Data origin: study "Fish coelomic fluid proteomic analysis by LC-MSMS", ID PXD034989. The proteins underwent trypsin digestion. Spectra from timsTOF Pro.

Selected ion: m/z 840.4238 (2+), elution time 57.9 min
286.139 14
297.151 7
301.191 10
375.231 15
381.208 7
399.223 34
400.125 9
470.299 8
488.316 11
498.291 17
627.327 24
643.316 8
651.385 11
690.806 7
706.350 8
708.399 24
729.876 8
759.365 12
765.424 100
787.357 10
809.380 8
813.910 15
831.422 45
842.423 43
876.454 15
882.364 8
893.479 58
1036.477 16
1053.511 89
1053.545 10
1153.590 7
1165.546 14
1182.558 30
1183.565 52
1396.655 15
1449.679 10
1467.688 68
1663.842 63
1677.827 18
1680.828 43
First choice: LVADVEC[Carbamidomethyl]QGGYLTVR
Est. probability: 99%
Molecular formula: C72H118N20O24S
Calculated monoisotopic mass: 1678.8349 Da
Precursor mass error: -1.1 ppm
Matched intensity: 67%
Bond coverage: 11 of 14
Protein match: Sushi domain-containing protein (LOC110509015, A0A8C7RRS6)
Measured neutral mass: 1678.833 Da
Order taken from the database: L1-V2, T13-R15
Assignments: int. VAD (286.139); y3 (375.231); b4-H2O (381.208); b4 (399.223); a5 (470.299); y4 (488.316); b5 (498.291); b6 (627.327); y5 (651.385); y6 (708.399); a7 (759.365); y7 (765.424); b7 (787.357); precursor-H2O²⁺ (831.422); y8-NH3 (876.454); y8 (893.479); y9-NH3 (1036.477); y9 (1053.511); y10-NH3 (1165.546); y10 (1182.558); y12 (1396.655); y13-H2O (1449.679); y13 (1467.688)